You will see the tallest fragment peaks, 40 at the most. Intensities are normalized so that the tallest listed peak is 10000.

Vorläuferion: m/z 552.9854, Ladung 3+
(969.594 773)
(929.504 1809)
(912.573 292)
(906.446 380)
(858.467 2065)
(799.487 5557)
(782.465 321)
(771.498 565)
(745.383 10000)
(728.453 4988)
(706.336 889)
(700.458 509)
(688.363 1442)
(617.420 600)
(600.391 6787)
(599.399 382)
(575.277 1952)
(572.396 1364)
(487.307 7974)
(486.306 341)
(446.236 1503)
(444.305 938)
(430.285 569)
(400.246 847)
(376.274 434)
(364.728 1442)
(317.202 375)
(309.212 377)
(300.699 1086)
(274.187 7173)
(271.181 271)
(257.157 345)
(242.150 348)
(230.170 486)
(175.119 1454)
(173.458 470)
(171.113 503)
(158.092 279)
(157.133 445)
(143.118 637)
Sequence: [TMT6plex]-SLGIQAIGLEGDVR (99%)
Monoisotopic mass: 1655.9409 Da
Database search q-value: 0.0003
Precursor neutral mass: 1655.934 Da
Residues the ladder does not order: G11-D12
Fragment assignments: {"175.119": "y1 +R", "274.187": "y2 +V", "446.236": "y4 +GD", "575.277": "y5 +E", "688.363": "y6 +L", "745.383": "y7 +G", "858.467": "y8 +I", "929.504": "y9 +A", "317.202": "b1 +[TMT6plex]-S", "430.285": "b2 +L", "487.307": "b3 +G", "600.391": "b4 +I", "728.453": "b5 +Q", "799.487": "b6 +A", "912.573": "b7 +I", "969.594": "b8 +G", "158.092": "y1-NH3", "782.465": "b6-NH3", "572.396": "a4", "700.458": "a5", "143.118": "internal-LG-CO", "171.113": "internal-LG", "242.150": "internal-IQ", "230.170": "tag ion"}

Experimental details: The biological source of the sample is Arabidopsis thaliana. Experimental condition: material: seedling. Digestion enzyme: trypsin. Fragmentation: HCD; instrument: Q Exactive.